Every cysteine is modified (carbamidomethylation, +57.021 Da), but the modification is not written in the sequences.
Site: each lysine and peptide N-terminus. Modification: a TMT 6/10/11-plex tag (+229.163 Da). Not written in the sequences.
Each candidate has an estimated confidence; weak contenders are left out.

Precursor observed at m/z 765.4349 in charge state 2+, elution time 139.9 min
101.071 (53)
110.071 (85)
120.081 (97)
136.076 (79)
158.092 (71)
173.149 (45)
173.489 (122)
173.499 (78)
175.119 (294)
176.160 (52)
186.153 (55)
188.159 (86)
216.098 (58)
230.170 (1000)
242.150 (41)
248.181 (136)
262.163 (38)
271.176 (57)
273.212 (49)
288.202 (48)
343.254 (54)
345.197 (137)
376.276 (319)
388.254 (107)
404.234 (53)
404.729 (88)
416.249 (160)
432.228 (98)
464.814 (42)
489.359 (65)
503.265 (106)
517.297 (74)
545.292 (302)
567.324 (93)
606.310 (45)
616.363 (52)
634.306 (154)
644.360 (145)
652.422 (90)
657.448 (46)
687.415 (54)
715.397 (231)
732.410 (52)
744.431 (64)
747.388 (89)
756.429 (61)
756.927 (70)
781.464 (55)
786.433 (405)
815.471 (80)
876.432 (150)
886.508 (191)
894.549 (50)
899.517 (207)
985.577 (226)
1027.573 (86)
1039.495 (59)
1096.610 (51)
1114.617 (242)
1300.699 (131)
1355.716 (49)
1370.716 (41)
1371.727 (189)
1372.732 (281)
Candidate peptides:
* WEVAALQSQLR (confidence 0.99)
Elemental formula: C66[13C]4H113N18[15N]O19
Share of listed intensity explained: 55%
Backbone bonds with an ion: 10 of 10
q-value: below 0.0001
Residues whose order the peaks leave open: none
Explained peaks: y1 at 175.119, y2 at 288.202, y6 at 744.431, y7 at 815.471, y8 at 886.508, y9 at 985.577, b1 at 416.249, b2 at 545.292, b3 at 644.360, b4 at 715.397, b5 at 786.433, b6 at 899.517, b7 at 1027.573, b8 at 1114.617, y1-NH3 at 158.092, y2-NH3 at 271.176, a1 at 388.254, a2 at 517.297, a3 at 616.363, precursor-H2O 2+ at 756.429, precursor-NH3 2+ at 756.927, internal QS at 216.098, internal LQ at 242.150, imm. Q at 101.071, whole tag at 230.170

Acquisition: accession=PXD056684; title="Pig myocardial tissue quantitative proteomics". The sample originates from Sus scrofa domesticus. Conditions of this sample: strain: Large White; material: myocardial tissue. Protease: trypsin. Recorded with HCD fragmentation (instrument: Orbitrap Fusion).